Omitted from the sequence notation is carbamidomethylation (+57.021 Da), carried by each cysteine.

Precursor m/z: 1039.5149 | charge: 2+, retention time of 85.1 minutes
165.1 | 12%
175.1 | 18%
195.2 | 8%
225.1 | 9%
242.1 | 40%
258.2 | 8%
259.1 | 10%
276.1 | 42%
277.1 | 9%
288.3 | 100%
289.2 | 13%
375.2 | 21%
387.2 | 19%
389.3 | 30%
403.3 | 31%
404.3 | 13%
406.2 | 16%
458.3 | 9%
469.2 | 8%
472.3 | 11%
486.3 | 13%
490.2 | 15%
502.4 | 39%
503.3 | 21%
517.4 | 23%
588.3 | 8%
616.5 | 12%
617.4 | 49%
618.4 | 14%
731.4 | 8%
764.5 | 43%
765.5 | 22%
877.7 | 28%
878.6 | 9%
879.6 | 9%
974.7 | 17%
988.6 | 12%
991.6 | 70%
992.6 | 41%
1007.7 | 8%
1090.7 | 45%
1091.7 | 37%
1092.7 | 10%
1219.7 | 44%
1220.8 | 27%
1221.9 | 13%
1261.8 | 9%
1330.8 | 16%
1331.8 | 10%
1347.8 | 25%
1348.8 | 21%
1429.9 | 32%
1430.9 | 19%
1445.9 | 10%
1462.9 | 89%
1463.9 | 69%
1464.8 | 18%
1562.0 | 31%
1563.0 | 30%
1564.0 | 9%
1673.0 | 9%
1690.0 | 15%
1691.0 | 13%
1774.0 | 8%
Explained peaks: 175.1 is y1 +R, 288.3 is y2 +L, 403.3 is y3 +D, 502.4 is y4 +V, 617.4 is y5 +D, 764.5 is y6 +F, 877.7 is y7 +L, 991.6 is y8 +N, 1090.7 is y9 +V, 1219.7 is y10 +E, 1347.8 is y11 +Q, 1462.9 is y12 +D, 1562.0 is y13 +V, 1690.0 is y14 +Q, 242.1 is b2 +IQ, 389.3 is b3 +M[Oxidation], 517.4 is b4 +Q, 616.5 is b5 +V, 731.4 is b6 +D, 988.6 is b8 +QE, 1330.8 is y11-NH3, 1445.9 is y12-NH3, 1673.0 is y14-NH3, 225.1 is b2-NH3, 588.3 is a5, 618.4 is y5+i, 765.5 is y6+i, 878.6 is y7+i, 992.6 is y8+i, 1091.7 is y9+i, 1220.8 is y10+i, 1331.8 is y11-NH3+i, 1348.8 is y11+i, 1463.9 is y12+i, 1563.0 is y13+i, 1691.0 is y14+i
Proposed peptide: IQM[Oxidation]QVDQEVNLFDVDLR
Conf.: 99%
Modified residues: oxidation on M3
Chemical formula: C89H144N24O31S
Theoretical neutral mass: 2077.0150 Da
Mass error: +0.1 ppm
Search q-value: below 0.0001
Source protein: Transmembrane protein (TGME49_311230, A0A125YPQ0)
Protein's organism: Toxoplasma gondii
Observed mass: 2077.015 Da

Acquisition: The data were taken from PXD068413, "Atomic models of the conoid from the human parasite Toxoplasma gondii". organism=Toxoplasma gondii. The digestion used trypsin. Acquired on Orbitrap Eclipse. Fragment tolerance: 0.5 m/z.